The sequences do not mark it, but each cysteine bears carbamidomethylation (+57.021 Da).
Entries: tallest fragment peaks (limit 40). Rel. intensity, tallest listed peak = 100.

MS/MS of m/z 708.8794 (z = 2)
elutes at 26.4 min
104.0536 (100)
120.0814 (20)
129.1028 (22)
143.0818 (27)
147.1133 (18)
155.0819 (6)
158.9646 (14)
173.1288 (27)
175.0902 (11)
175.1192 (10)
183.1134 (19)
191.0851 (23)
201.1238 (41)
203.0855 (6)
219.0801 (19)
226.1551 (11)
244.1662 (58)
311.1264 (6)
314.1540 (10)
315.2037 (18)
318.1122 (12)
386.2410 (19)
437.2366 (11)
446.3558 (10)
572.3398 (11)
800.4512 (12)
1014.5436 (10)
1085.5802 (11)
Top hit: ISMADVDLSVAAPK [99%]
PTMs: none
Mass error: +7.9 ppm
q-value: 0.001
Protein's organism: Equus caballus
Neutral mass: 1415.744 Da
Residues the ladder does not order: I1-S2, D5-V6, D7-L8, S9-V10
Explained peaks: 104.0536 = immonium M | 129.1028 = y1-H2O | 143.0818 = AA internal | 147.1133 = y1 | 173.1288 = a2 | 175.0902 = MA-CO internal | 183.1134 = b2-H2O | 191.0851 = SM-CO internal | 201.1238 = b2 | 203.0855 = MA internal | 219.0801 = SM internal | 226.1551 = y2-H2O | 244.1662 = y2 | 314.1540 = b3-H2O | 315.2037 = y3 | 318.1122 = MAD internal | 386.2410 = y4 | 572.3398 = y6 | 800.4512 = y8 | 1014.5436 = y10 | 1085.5802 = y11

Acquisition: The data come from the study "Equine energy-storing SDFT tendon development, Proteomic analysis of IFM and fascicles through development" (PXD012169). Taxon: Equus caballus. Sample details: material: superficial digital flexor tendon interfascicular matrix; time: foetus (6-9 months gestation). For digestion, trypsin was used. Spectra from Q Exactive.